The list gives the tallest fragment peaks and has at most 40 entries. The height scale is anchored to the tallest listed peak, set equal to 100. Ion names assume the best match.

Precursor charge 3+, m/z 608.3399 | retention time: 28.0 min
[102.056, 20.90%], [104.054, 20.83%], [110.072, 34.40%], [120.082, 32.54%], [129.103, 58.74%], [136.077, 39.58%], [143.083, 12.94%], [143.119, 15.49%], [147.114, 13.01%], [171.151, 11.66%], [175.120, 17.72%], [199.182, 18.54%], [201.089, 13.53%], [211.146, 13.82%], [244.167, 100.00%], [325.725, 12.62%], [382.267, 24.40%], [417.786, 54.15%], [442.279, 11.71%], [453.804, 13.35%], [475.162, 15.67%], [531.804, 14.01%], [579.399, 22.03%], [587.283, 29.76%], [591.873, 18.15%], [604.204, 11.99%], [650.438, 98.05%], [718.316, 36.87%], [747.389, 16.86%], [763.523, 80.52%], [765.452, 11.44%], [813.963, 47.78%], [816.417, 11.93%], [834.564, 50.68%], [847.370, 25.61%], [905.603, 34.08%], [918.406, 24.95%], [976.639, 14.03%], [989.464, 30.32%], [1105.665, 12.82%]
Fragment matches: y2 (244.167), b6 (650.438), b7 (763.523), y1-18 (129.103), b8^2+ (417.786), b8 (834.564), y7 (718.316), b9 (905.603), y6 (587.283), y8 (847.370), y9 (918.406), b7^2+ (382.267), b5 (579.399), imm. E (102.056), imm. M (104.054), b3-18^2+ (175.120), b10 (976.639), int AE (201.089), y1 (147.114), int AA (143.083), b6^2+ (325.725)
Top hit: IRPVLALAAAEMNGGDPK, high, 99%
PTMs: none
Elemental formula: C79H135N23O24S
Theoretical neutral mass: 1821.9771 Da
Bonds covered: 10 of 17
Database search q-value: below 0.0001
Protein match: Farnesyl diphosphate synthase (DEACI_2516, A0A8S0XC72)
Residues: 46-63

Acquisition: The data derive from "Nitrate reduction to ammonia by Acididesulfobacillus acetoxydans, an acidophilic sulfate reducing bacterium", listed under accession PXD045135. Derived from Acididesulfobacillus acetoxydans. Recorded for this sample: strain: DSM 29876; material: cells; medium: anoxic basal medium with glycerol and yeast extract; time: mid-exponential phase; treatment: nitrate as electron acceptor (20 mM nitrate). Proteins were cut into peptides with trypsin. Fragmentation was carried out by HCD, with Orbitrap Exploris 480 as the instrument.